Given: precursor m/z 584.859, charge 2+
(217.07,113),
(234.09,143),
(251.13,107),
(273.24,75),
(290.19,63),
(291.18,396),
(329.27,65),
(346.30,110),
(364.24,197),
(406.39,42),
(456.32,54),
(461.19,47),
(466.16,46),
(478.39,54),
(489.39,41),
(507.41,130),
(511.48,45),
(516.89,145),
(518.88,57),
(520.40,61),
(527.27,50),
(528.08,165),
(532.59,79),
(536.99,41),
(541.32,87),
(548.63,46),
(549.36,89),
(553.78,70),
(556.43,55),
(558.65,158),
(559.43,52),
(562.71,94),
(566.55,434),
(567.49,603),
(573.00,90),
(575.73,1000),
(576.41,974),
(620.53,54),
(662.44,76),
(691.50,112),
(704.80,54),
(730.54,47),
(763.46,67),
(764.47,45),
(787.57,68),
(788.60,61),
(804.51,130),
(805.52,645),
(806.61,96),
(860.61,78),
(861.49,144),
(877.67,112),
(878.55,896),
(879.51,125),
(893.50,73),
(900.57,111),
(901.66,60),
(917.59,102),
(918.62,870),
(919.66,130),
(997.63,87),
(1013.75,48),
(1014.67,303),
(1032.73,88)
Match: NK(+8.01)LNALTDK(+8.01)K(+8.01), high
PTMs: a heavy SILAC label on K2, a heavy SILAC label on K9 and a heavy SILAC label on K10
Chemical formula: C31[13C]18H89N9[15N]6O16
Calculated monoisotopic mass: 1167.7038 Da
Share of listed intensity explained: 60%
Bonds covered: 9 of 9
Annotated peaks: {"b2-NH3": 234.09, "b2": 251.13, "y2-H2O": 273.24, "y2": 291.18, "b3-H2O": 346.30, "b3": 364.24, "y3": 406.39, "b4": 478.39, "y4-H2O": 489.39, "y4": 507.41, "y9 2+": 528.08, "b5": 549.36, "parent-H2O 2+": 575.73, "y5": 620.53, "b6": 662.44, "y6": 691.50, "b7": 763.46, "y7-H2O": 787.57, "y7": 805.52, "y7 M+1": 806.61, "b8-H2O": 860.61, "b8-NH3": 861.49, "b8": 878.55, "b8 M+1": 879.51, "y8-H2O": 900.57, "y8": 918.62, "y8 M+1": 919.66, "b9-NH3": 997.63, "b9": 1014.67}

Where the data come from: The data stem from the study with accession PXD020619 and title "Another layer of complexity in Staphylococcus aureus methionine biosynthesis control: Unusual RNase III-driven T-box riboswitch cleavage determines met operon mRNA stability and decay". The analysed material came from Staphylococcus aureus subsp. aureus str. Newman. Digestion protease: trypsin. The fragments were produced by CID. Fragment masses are of low resolution, good to about 0.5 m/z.